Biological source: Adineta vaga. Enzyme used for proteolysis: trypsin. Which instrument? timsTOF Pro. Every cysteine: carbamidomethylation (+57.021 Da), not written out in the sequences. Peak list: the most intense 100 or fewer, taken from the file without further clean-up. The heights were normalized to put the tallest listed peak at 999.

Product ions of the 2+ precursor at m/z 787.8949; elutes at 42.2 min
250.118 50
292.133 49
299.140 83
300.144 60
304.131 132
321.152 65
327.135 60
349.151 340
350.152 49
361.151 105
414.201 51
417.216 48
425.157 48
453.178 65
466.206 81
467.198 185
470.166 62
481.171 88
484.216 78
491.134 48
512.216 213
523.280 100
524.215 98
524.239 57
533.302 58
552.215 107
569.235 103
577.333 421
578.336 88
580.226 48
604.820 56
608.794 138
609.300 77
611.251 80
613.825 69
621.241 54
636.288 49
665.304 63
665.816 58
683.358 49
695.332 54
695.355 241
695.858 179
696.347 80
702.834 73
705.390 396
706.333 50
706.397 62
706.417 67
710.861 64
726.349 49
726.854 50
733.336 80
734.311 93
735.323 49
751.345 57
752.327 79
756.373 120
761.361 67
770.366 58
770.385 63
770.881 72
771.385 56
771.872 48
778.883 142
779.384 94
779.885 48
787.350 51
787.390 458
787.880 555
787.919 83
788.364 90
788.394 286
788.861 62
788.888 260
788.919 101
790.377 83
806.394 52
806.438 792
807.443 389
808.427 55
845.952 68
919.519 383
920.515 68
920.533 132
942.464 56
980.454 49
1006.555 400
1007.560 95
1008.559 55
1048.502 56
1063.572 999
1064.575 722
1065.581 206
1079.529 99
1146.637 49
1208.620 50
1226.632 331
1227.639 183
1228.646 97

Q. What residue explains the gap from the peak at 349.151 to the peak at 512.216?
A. The spacing comes out at 163.065. That corresponds to tyrosine (Y), residue mass 163.063.

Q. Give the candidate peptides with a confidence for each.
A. ANYYGSLTQSTTIR (confidence 99%)

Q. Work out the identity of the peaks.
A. 299.14 -> internal YY-CO, 321.15 -> a3+, 327.14 -> internal YY, 349.15 -> b3+, 350.15 -> b3+ 13C, 484.22 -> a4+, 512.22 -> b4+, 523.28 -> y10-H2O++, 552.22 -> b5-NH3+, 569.24 -> b5+, 577.33 -> y5+, 578.34 -> y5+ 13C, 604.82 -> y11-H2O++, 613.83 -> y11++, 695.36 -> y12++, 695.86 -> y12++ 13C, 705.39 -> y6+, 706.40 -> y6+ 13C, 751.35 -> b7-H2O+, 752.33 -> b7-NH3+, 778.88 -> parent-H2O++, 779.38 -> parent-H2O++ 13C, 779.89 -> parent-H2O++ 13C2, 806.44 -> y7+, 807.44 -> y7+ 13C, 919.52 -> y8+, 920.52 -> y8+ 13C, 980.45 -> b9-H2O+, 1006.56 -> y9+, 1007.56 -> y9+ 13C, 1008.56 -> y9+ 13C2, 1063.57 -> y10+, 1064.58 -> y10+ 13C, 1065.58 -> y10+ 13C2, 1208.62 -> y11-H2O+, 1226.63 -> y11+, 1227.64 -> y11+ 13C, 1228.65 -> y11+ 13C2

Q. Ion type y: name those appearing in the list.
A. y5, y6, y7, y8, y9, y10, y11 and y12.